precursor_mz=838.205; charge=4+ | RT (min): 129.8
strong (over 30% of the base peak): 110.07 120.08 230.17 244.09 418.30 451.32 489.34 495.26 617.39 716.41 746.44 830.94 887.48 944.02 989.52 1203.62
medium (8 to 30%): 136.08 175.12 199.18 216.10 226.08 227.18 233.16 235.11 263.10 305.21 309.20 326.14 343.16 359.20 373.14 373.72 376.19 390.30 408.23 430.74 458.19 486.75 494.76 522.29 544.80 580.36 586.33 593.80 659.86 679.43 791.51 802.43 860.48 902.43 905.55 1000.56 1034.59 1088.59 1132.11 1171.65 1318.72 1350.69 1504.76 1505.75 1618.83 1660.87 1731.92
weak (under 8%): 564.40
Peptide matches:
#1 (+304.21)-LAQENEVDFILLGGDLFHENK(+304.21)PSR (prob. 99%)
Modifications: a TMTpro tag on the N-terminus and a TMTpro tag on K21
Chemical formula: C138[13C]14H239N35[15N]4O45
Theoretical neutral mass: 3348.7963 Da
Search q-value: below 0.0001
Source protein: Double-strand break repair protein MRE11 (MRE11, P49959)
Protein positions: 46-69
Protein's organism: Homo sapiens
Fragment annotation: 175.12: y1, 359.20: y3, 791.51: y4, 905.55: y5, 1034.59: y6, 1171.65: y7, 586.33: y7^2, 1318.72: y8, 659.86: y8^2, 716.41: y9^2, 802.43: y11^2, 1660.87: y12, 830.94: y12^2, 887.48: y13^2, 944.02: y14^2, 1000.56: y15^2, 418.30: b1, 489.34: b2, 617.39: b3, 746.44: b4, 860.48: b5, 989.52: b6, 1088.59: b7, 1203.62: b8, 1350.69: b9, 390.30: a1, 199.18: int IL-28, 216.10: int EN-28, 226.08: int EN-18, 227.18: int IL, 235.11: int DF-28, 244.09: int EN, 263.10: int DF, 343.16: int NEV, 373.14: int ENE, 376.19: int DFI, 458.19: int NEVD, 110.07: Imm-H, 120.08: Imm-F, 305.21: whole tag

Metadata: Source species: Homo sapiens. Peptides were produced with trypsin as the protease. Data were collected with HCD fragmentation on Orbitrap Exploris 480.